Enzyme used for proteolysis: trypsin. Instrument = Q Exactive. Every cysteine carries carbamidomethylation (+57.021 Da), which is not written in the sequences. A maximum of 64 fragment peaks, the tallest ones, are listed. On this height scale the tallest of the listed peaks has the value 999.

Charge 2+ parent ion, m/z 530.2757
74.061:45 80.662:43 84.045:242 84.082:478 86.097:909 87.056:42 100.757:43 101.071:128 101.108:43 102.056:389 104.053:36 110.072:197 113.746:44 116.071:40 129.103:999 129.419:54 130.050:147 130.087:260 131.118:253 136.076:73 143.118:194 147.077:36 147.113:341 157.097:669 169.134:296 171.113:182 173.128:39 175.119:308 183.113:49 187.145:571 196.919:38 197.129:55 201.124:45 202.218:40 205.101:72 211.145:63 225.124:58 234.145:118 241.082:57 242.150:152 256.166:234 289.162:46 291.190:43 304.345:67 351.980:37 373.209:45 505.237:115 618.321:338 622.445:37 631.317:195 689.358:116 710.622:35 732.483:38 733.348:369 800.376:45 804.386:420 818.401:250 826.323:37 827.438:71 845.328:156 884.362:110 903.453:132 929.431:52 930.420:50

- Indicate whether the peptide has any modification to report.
  Modifications to report: none.

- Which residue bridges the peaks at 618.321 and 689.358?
  The peaks are 71.037 apart, matching alanine (A) with residue mass 71.037.

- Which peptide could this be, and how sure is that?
  LQEALSENR
Probability correct: 99%
Runners-up: none

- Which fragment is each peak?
    84.045 immonium E-H2O
  86.097 immonium L/I
  87.056 immonium N
  101.071 immonium Q
  102.056 immonium E
  175.119 y1
  225.124 b2-NH3
  242.150 b2
  289.162 y2
  505.237 y4
  618.321 y5
  689.358 y6
  818.401 y7
  929.431 y8-NH3

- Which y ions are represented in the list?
  y1, y2, y4, y5, y6 and y7.

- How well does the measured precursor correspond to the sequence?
  Taking 530.2751 as the calculated m/z, the error equals +1.1 ppm.